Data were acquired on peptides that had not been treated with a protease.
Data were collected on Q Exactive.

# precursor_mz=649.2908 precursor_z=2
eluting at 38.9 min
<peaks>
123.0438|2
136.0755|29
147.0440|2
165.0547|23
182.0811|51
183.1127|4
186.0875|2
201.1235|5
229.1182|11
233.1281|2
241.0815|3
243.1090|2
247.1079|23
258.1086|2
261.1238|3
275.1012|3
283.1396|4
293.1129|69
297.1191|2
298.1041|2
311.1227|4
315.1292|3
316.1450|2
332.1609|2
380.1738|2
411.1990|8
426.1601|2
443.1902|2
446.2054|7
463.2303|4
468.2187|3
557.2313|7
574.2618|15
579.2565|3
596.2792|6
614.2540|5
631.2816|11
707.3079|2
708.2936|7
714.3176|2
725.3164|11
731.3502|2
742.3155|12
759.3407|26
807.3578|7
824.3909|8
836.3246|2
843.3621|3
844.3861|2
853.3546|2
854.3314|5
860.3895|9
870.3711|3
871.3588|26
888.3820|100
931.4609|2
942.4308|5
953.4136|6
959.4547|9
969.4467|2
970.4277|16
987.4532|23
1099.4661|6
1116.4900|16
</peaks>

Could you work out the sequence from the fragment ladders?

The uncharged mass of the precursor at m/z 649.2908 (2+) is 1296.567 Da.

b fragments, read from the N-terminus, starting with one proton (1.007):
b2 261.1238: +260.1165 = possibly L/I + M(+15.99), or P + Y
b3 332.1609: +71.0371 = A
b4 446.2054: +114.0445 = N
b5 574.2618: +128.0564 = Q
b6 631.2816: +57.0198 = G
b7 759.3407: +128.0591 = Q
b8 888.3820: +129.0413 = E
b9 987.4532: +99.0712 = V
b10 1116.4900: +129.0368 = E
End of the b ladder to MH+ - H2O: 163.07 = Y

These steps get as far as <260.1165>ANQGQEVEY, leaving the gaps open.

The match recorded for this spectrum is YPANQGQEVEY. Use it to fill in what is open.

260.1165: YP, 260.116 by calculation
Total: 1296.562 Da calculated, 1296.567 Da from the precursor.

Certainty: 90%
Alternative assignments: PYANQGQEVEY (10%)
Annotation under the best match: 888.3820 -> b8+, 293.1129 -> y2-H2O+, 182.0811 -> y1+, 136.0755 -> imm(Y), 759.3407 -> b7+, 871.3588 -> b8-NH3+, 987.4532 -> b9+, 970.4277 -> b9-NH3+, 1116.4900 -> b10+, 574.2618 -> b5+, 742.3155 -> b7-NH3+, 631.2816 -> b6+, 229.1182 -> int EV, 959.4547 -> a9+, 860.3895 -> a8+, 411.1990 -> int PANQ, 557.2313 -> b5-NH3+, 446.2054 -> b4+, 596.2792 -> int PANQGQ, 1099.4661 -> b10-NH3+, 201.1235 -> int EV-CO, 614.2540 -> b6-NH3+, 283.1396 -> int PAN, 311.1227 -> y2+, 870.3711 -> b8-H2O+, 261.1238 -> b2+, 468.2187 -> int PANQG, 315.1292 -> int GQE, 186.0875 -> int AN, 332.1609 -> b3+, 297.1191 -> int GQE-H2O, 969.4467 -> b9-H2O+, 233.1281 -> a2+, 243.1090 -> b2-H2O+, 258.1086 -> int QE, 443.1902 -> int QGQE, 731.3502 -> a7+